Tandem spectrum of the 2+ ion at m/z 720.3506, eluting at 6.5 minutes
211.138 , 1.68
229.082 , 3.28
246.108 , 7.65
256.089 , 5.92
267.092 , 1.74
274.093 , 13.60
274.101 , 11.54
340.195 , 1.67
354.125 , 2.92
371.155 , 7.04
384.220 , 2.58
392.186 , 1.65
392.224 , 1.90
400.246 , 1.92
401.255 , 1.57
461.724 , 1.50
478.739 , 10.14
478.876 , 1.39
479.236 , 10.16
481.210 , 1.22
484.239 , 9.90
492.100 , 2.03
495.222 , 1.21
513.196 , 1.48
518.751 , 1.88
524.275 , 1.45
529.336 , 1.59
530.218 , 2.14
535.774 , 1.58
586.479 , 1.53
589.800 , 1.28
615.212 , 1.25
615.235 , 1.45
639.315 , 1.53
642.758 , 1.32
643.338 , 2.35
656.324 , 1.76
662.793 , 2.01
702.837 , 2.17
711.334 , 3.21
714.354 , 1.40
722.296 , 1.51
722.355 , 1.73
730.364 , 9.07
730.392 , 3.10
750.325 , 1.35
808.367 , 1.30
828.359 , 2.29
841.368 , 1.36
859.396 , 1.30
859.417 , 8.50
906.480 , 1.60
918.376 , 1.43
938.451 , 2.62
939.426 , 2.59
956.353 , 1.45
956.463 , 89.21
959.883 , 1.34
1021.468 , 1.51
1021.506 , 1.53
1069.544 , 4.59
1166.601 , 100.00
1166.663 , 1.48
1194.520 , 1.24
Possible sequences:
1. (+57.02)-SEPIPESNEGPVK (0.70)
2. none of these (0.30)
Identified fragments: {"a2+": 246.108, "b2-H2O+": 256.089, "b2+": 274.101, "b3+": 371.155, "y9++": 478.739, "y9++ isotope": 479.236, "b4+": 484.239, "y12-H2O++": 639.315, "y6+": 643.338, "y7+": 730.364, "y8+": 859.417, "y9-H2O+": 938.451, "y9-NH3+": 939.426, "y9+": 956.463, "y10+": 1069.544, "y11+": 1166.601, "b11+": 1194.520}

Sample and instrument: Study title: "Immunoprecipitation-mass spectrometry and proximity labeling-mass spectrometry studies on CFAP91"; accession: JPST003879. The biological material was derived from Mus musculus. The study asks which proteins interact with or lie close to the radial spoke 3 protein CFAP91 in mouse testis and sperm. Testis lysates from wild-type mice and from Cfap91 knockout mice rescued with a CFAP91-BioID2-3xFLAG transgene were immunoprecipitated with anti-FLAG. Sperm from the same genotypes were biotin-labelled and streptavidin pull-downs were analysed by LC-MS/MS. The sample: method: nanoLC-MS/MS, timsTOF Pro. Proteolytic enzyme: trypsin.